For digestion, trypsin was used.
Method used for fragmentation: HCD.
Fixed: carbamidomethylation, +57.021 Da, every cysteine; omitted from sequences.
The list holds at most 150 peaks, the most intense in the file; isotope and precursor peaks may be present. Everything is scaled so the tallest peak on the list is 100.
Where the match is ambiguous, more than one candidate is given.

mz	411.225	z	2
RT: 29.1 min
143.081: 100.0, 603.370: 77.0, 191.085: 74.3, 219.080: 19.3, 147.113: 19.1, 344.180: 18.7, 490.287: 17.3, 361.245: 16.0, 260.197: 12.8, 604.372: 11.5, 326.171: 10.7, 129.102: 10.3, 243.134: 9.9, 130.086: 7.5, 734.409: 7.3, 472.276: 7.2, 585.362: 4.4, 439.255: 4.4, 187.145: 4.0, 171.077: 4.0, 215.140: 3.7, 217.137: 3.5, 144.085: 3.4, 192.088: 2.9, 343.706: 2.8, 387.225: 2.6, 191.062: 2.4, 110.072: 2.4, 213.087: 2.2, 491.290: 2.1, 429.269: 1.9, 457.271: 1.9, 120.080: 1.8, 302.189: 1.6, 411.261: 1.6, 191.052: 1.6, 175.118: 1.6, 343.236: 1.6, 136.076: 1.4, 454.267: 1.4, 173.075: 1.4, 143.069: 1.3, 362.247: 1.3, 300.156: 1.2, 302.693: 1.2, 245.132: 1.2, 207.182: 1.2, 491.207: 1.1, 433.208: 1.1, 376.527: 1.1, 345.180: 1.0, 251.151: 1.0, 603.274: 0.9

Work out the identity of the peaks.
603.370 → y5
191.085 → a2
219.080 → b2
147.113 → y1
344.180 → internal LET
490.287 → y4
361.245 → y3
260.197 → y2
604.372 → y5 13C
326.171 → internal LET-H2O
129.102 → y1-H2O
243.134 → internal LE
130.086 → y1-NH3
734.409 → y6
472.276 → y4-H2O
585.362 → y5-H2O
187.145 → internal TI-CO
215.140 → internal TI
217.137 → internal ML-CO
192.088 → a2 13C
491.290 → y4 13C
302.189 → y5++
343.236 → y3-H2O
362.247 → y3 13C
302.693 → y5++ 13C
245.132 → internal ML

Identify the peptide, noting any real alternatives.
SMLETIK, 99%

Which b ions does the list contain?
b2.

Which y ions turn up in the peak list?
y1, y2, y3, y4, y5 and y6.

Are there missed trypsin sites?
Count: 0.